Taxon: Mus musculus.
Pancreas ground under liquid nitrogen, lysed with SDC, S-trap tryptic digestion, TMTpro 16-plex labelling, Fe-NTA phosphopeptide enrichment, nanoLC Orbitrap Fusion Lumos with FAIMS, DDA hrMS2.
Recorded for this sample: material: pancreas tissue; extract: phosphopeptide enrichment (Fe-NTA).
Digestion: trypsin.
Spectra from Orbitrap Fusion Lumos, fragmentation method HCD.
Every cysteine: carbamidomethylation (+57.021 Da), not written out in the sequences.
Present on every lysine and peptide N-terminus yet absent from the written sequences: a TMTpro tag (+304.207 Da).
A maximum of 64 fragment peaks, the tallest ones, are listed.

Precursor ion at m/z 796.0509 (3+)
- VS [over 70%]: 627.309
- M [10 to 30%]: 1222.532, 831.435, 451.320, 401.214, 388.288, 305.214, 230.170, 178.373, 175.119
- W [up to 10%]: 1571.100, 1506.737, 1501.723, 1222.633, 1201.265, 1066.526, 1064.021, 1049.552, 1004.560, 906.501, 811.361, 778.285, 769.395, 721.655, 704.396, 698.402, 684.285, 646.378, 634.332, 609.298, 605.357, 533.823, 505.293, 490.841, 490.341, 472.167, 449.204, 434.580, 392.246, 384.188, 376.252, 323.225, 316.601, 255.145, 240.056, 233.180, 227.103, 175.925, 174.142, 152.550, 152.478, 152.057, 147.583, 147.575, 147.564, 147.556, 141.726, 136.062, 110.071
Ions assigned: 175.119 -> y1 +R, 401.214 -> y3 +PE, 627.309 -> y5 +PE, 376.252 -> b1 +A, 505.293 -> b2 +E, 634.332 -> b3 +E, 533.823 -> b4++ +K, 646.378 -> b7++ +PGA, 384.188 -> y3-NH3, 609.298 -> y5-H2O, 811.361 -> y7-H3PO4, 1222.532 -> y12-H3PO4, 831.435 -> b11-H3PO4++, 227.103 -> PE internal, 305.214 -> whole tag
Match: AEEKPGAADS(ph)DPEPER
Conf.: 99%
Modified residues: phosphorylation on S10; Chemical formula: C85[13C]14H159N22[15N]4O39P; Theoretical neutral mass: 2385.1346 Da; Error: -1.6 ppm; Backbone bonds with an ion: 8 of 15; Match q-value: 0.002; From protein: T-box transcription factor TBX2 (Tbx2, Q60707); Organism: Mus musculus